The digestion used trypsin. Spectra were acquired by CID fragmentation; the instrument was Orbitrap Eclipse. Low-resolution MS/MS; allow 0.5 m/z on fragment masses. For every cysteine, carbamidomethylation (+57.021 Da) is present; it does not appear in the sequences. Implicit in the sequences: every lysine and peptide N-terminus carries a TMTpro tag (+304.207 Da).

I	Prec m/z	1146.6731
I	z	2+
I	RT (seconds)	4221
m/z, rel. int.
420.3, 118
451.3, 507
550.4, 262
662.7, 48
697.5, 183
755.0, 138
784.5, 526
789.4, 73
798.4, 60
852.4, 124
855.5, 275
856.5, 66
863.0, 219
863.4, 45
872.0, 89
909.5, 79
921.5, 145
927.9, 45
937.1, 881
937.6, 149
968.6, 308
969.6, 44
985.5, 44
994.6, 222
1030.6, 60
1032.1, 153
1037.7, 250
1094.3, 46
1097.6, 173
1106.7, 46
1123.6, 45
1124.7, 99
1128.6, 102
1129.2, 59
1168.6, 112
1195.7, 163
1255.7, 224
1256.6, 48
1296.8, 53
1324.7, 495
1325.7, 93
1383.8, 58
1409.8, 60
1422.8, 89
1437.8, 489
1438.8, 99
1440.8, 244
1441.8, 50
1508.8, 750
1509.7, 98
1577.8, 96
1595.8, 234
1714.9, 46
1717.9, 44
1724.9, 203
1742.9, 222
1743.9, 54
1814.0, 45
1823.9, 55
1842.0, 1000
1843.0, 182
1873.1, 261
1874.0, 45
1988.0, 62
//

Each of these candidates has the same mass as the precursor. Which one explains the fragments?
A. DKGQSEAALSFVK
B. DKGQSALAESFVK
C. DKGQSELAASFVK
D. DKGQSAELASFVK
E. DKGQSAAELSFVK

Selected: D, DKGQSAELASFVK.

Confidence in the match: 99%
Peak annotations: 420.3 (b1) | 451.3 (y1) | 550.4 (y2) | 697.5 (y3) | 755.0 (b9++) | 784.5 (y4) | 798.4 (b10++) | 852.4 (b2) | 855.5 (y5) | 856.5 (y5 M+1) | 872.0 (b11++) | 909.5 (b3) | 921.5 (b12++) | 937.1 (y12++) | 968.6 (y6) | 969.6 (y6 M+1) | 1037.7 (b4) | 1097.6 (y7) | 1106.7 (b5-H2O) | 1124.7 (b5) | 1168.6 (y8) | 1195.7 (b6) | 1255.7 (y9) | 1256.6 (y9 M+1) | 1296.8 (a7) | 1324.7 (b7) | 1325.7 (b7 M+1) | 1383.8 (y10) | 1409.8 (a8) | 1422.8 (y11-H2O) | 1437.8 (b8) | 1438.8 (b8 M+1) | 1440.8 (y11) | 1441.8 (y11 M+1) | 1508.8 (b9) | 1509.7 (b9 M+1) | 1577.8 (b10-H2O) | 1595.8 (b10) | 1714.9 (a11) | 1724.9 (b11-H2O) | 1742.9 (b11) | 1743.9 (b11 M+1) | 1814.0 (a12) | 1823.9 (b12-H2O) | 1842.0 (b12) | 1843.0 (b12 M+1) | 1873.1 (y12) | 1874.0 (y12 M+1)